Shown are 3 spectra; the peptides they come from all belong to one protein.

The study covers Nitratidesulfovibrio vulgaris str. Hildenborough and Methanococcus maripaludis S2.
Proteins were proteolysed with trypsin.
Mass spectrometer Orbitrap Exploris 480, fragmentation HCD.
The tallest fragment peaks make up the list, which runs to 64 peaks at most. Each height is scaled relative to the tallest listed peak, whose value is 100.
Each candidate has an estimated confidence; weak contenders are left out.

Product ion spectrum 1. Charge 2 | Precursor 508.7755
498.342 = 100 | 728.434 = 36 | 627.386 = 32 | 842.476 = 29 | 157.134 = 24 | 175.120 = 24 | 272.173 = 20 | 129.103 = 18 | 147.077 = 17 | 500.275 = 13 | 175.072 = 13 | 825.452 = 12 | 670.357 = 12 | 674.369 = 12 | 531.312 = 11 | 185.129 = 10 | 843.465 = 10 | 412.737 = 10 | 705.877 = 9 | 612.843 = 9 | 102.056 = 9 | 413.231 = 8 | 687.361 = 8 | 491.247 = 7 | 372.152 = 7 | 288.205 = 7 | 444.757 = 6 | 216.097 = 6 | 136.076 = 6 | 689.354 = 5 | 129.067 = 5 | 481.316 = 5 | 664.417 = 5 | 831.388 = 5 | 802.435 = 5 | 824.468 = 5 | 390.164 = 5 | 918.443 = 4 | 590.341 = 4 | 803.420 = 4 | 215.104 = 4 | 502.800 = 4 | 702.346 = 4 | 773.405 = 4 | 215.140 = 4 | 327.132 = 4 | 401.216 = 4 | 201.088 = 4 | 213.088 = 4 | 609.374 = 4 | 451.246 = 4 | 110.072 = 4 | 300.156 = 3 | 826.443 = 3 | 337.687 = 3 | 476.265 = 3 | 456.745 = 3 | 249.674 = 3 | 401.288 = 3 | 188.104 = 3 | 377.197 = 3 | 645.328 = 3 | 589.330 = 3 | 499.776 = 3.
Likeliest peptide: SSNTEPLLR
Certainty: 99%
Other candidates: none
Fragment ions: 102.06 = Imm-E; 147.08 = a2; 175.07 = b2; 175.12 = y1; 188.10 = internal NT-CO; 216.10 = internal NT; 249.67 = y4^2+; 288.21 = y2; 372.15 = b4-H2O; 390.16 = b4; 401.29 = y3; 412.74 = y7-H2O^2+; 413.23 = y7-NH3^2+; 456.75 = y8-NH3^2+; 481.32 = y4-NH3; 498.34 = y4; 609.37 = y5-H2O; 627.39 = y5; 728.43 = y6; 824.47 = y7-H2O; 825.45 = y7-NH3; 842.48 = y7
Likely co-fragmented peptide: VDEPTVAMR (2+), giving 215.10 = b2; 377.20 = y3; 476.27 = y4; 674.37 = y6; 918.44 = y8

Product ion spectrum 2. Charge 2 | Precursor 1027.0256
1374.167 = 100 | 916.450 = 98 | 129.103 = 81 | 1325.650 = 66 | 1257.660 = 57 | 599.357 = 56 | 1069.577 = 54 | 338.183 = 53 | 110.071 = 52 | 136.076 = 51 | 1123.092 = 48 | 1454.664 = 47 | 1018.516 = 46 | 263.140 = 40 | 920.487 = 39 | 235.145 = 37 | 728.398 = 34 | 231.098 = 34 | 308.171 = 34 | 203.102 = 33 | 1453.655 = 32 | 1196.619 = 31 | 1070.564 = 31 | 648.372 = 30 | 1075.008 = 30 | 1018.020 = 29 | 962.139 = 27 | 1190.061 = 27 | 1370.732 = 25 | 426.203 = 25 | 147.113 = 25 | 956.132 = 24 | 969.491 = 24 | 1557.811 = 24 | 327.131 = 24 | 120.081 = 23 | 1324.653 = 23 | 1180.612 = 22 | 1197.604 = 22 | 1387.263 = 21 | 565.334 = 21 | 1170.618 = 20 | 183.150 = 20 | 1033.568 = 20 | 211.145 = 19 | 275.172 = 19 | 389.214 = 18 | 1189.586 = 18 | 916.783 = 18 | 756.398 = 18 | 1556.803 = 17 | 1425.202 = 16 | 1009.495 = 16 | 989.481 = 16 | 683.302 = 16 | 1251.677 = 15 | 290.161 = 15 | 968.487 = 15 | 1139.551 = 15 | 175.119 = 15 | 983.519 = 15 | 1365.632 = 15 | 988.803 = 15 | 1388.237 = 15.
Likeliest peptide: VYYAGEISTPLMYFGTLK
Certainty: 99%
Other candidates: none
Fragment ions: 120.08 = Imm-F; 129.10 = y1-H2O; 136.08 = Imm-Y; 147.11 = y1; 235.15 = a2; 263.14 = b2; 426.20 = b3; 565.33 = y5; 683.30 = b6; 728.40 = y6; 968.49 = y17-H2O^2+; 1018.02 = parent-H2O^2+; 1018.52 = parent-NH3^2+; 1069.58 = y9; 1170.62 = y10; 1257.66 = y11; 1325.65 = b12; 1370.73 = y12; 1556.80 = y14; 1557.81 = y14 isotope

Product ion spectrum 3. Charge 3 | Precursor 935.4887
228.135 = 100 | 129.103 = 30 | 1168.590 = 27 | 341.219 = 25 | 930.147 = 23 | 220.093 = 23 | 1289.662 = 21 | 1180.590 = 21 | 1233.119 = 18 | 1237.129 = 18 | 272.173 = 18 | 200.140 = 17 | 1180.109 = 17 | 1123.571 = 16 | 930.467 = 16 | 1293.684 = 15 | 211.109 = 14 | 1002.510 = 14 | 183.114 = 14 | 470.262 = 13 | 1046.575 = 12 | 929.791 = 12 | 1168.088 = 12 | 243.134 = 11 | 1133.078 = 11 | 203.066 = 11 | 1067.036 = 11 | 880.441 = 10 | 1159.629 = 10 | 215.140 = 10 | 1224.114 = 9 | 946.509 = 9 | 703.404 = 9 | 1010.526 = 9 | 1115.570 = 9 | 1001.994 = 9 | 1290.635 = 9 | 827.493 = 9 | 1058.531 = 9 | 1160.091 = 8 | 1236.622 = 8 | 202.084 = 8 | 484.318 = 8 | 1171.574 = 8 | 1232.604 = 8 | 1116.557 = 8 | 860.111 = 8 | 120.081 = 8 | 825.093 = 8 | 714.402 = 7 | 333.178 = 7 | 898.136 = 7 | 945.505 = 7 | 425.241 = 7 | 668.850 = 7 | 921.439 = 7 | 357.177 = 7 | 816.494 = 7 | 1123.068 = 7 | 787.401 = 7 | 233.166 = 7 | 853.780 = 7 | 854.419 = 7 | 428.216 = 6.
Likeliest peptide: LNLEAEDEKTMNEKLTEIKEIINS
Certainty: 99%
Other candidates: none
Fragment ions: 200.14 = a2; 202.08 = y2-H2O; 203.07 = y2-NH3; 211.11 = b2-NH3; 215.14 = internal LT; 220.09 = y2; 228.14 = b2; 243.13 = internal LE; 333.18 = y3; 341.22 = b3; 357.18 = internal NLE; 428.22 = internal NLEA; 470.26 = b4; 703.40 = y6; 816.49 = y7; 921.44 = b16-H2O^2+; 929.79 = parent-NH3^3+; 930.47 = b16^2+; 1010.53 = y17^2+; 1046.58 = y9; 1115.57 = b19^2+; 1123.57 = y19-H2O^2+; 1168.09 = y20^2+; 1168.59 = y20^2+ isotope; 1171.57 = b20-NH3^2+; 1180.11 = b20^2+; 1224.11 = y21-NH3^2+; 1232.60 = y21^2+; 1236.62 = b21^2+; 1237.13 = b21^2+ isotope

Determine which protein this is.
Phosphoglucomutase/phosphomannomutase (manB, Q6LXH9, Methanococcus maripaludis).

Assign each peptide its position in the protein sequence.
VYYAGEISTPLMYFGTLK (62-79), SSNTEPLLR (405-413), LNLEAEDEKTMNEKLTEIKEIINS (414-437).

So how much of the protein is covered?
Of the 437 residues in the protein, the peptides cover 51, or 12%.